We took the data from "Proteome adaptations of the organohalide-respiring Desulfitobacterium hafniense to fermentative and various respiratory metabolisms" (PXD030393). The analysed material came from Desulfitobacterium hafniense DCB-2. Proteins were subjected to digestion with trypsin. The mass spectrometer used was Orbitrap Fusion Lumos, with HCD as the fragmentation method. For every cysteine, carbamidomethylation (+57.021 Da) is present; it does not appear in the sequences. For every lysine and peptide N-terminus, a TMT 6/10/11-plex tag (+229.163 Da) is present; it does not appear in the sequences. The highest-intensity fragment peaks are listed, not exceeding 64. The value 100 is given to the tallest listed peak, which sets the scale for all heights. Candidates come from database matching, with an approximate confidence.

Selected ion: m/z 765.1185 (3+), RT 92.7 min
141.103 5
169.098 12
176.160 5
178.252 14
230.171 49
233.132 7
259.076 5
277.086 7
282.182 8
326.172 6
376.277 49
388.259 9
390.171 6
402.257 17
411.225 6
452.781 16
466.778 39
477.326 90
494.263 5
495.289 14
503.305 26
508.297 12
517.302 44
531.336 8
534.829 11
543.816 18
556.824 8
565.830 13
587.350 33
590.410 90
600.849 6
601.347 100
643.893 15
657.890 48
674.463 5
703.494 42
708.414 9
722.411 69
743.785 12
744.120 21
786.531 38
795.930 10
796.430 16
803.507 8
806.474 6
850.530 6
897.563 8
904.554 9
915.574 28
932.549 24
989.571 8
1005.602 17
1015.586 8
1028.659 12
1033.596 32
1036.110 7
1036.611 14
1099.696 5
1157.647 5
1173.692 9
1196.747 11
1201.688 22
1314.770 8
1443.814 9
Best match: SKEETPALEM[+15.9949]ILTK (confidence 99%)
Elemental formula: C93[13C]12H180N19[15N]3O31S
Precursor error: +5.1 ppm
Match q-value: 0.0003
Source protein: Uncharacterized protein (Dhaf_3235, B8G1K1)
Residues: 39-52
Organism: Desulfitobacterium hafniense
Order not shown by the fragments: S1-K2
Marked peaks: int PA-CO at 141.103 | int PA at 169.098 | tag ion at 230.171 | int EM[+15.9949]-H2O at 259.076 | int EM[+15.9949] at 277.086 | int PAL at 282.182 | y1 at 376.277 | int LEM[+15.9949] at 390.171 | b3^2 at 402.257 | int PALE at 411.225 | b4^2 at 466.778 | y2 at 477.326 | b5-H2O^2 at 508.297 | b5^2 at 517.302 | b6-H2O^2 at 556.824 | b6^2 at 565.830 | y3 at 590.410 | b7^2 at 601.347 | b8^2 at 657.890 | b2 at 674.463 | y4 at 703.494 | b9^2 at 722.411 | parent-CH4SO^3 at 743.785 | parent-CH4SO^3+i at 744.120 | y5-CH4SO at 786.531 | b10^2 at 795.930 | b10^2+i at 796.430 | b3 at 803.507 | y5 at 850.530 | a4 at 904.554 | y6-CH4SO at 915.574 | b4 at 932.549 | a5 at 1005.602 | b5-H2O at 1015.586 | y7-CH4SO at 1028.659 | b5 at 1033.596 | y8-CH4SO at 1099.696 | a7 at 1173.692 | y9-CH4SO at 1196.747 | b7 at 1201.688 | b8 at 1314.770 | b9 at 1443.814